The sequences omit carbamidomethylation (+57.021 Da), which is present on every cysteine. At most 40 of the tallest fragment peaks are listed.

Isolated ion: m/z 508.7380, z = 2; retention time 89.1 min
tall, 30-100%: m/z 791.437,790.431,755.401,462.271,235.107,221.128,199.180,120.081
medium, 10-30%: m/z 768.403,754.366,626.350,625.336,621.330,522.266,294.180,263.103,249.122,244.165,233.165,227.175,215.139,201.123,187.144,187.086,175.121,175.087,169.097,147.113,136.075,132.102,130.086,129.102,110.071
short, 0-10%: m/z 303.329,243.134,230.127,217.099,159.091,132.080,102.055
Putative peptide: DFEYPAFK (99%)
Formula: C50H65N9O14; Precursor mass error: -3.6 ppm; Matched intensity: 42%; Bonds covered: 5 of 7; Neutral mass: 1015.461 Da
Peaks accounted for:
m/z 120.081: F immonium
m/z 235.107: a2
m/z 462.271: y4
m/z 129.102: y1-H2O
m/z 147.113: y1
m/z 130.086: y1-NH3
m/z 294.180: y2
m/z 136.075: Y immonium
m/z 263.103: b2
m/z 625.336: y5
m/z 754.366: y6
m/z 102.055: E immonium

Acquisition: The peptides come from proteins digested with trypsin. Fragmentation | HCD.